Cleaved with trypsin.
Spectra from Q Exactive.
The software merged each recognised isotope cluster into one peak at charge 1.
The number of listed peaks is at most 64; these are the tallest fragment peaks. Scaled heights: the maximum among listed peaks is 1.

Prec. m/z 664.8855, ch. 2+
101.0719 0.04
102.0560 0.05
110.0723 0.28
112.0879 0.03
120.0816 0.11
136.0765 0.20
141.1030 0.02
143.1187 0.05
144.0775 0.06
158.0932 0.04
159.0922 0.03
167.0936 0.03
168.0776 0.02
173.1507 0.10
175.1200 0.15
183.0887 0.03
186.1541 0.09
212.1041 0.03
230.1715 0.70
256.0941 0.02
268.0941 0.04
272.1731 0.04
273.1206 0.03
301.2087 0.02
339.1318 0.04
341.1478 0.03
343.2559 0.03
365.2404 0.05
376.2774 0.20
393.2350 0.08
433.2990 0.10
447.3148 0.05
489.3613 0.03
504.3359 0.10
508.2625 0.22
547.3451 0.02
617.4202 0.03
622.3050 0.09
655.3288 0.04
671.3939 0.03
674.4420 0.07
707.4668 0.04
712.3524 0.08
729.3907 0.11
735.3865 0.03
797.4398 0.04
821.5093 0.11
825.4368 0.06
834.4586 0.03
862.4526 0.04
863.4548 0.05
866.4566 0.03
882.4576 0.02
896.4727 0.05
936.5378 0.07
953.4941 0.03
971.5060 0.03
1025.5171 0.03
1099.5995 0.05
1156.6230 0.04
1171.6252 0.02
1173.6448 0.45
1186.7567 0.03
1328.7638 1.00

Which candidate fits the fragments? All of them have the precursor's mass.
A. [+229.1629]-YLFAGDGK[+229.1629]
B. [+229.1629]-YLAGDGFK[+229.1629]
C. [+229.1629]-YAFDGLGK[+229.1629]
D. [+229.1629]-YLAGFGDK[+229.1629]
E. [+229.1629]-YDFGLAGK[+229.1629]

Selected: E, [+229.1629]-YDFGLAGK[+229.1629].

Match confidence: 0.99
Peak annotations:
- 120.0816: immonium F
- 136.0765: immonium Y
- 230.1715: tag ion
- 365.2404: a1
- 376.2774: y1
- 393.2350: b1
- 433.2990: y2
- 504.3359: y3
- 508.2625: b2
- 617.4202: y4
- 655.3288: b3
- 674.4420: y5
- 712.3524: b4
- 797.4398: a5
- 821.5093: y6
- 825.4368: b5
- 896.4727: b6
- 936.5378: y7
- 953.4941: b7
- 1328.7638: prec